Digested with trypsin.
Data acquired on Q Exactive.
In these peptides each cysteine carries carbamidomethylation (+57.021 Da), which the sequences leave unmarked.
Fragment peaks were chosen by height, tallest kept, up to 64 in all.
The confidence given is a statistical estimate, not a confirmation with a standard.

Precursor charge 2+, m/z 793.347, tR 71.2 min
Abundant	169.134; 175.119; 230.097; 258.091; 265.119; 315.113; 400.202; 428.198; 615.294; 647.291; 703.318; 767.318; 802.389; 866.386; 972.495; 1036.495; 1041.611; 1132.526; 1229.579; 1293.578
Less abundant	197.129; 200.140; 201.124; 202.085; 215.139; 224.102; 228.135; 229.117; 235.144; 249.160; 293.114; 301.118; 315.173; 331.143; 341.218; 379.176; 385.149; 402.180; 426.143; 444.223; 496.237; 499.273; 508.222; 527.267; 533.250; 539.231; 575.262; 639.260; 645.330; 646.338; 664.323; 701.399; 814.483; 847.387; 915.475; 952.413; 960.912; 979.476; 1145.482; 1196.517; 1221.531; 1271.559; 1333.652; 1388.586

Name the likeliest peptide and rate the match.
YEPCGLVQMEGM(+15.99)R, 99%

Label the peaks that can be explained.
175.119  y1
265.119  a2
293.114  b2
315.113  internal-PCG
331.143  internal-CGL
341.218  internal-LVQ
379.176  y3
428.198  internal-PCGL
444.223  y4-CH4SO
508.222  y4
527.267  internal-PCGLV
575.262  y5-CH4SO
615.294  y11-CH4SO^2
639.260  y5
647.291  y11^2
703.318  y6-CH4SO
767.318  y6
802.389  y7-CH4SO
866.386  y7
915.475  y8-CH4SO
972.495  y9-CH4SO
979.476  y8
1036.495  y9
1132.526  y10-CH4SO
1196.517  y10
1229.579  y11-CH4SO
1293.578  y11

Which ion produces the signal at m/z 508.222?
You are looking at y4 at m/z 508.222, which corresponds to the last 4 residues (EGMR), charge 1+.

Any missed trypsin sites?
There are none.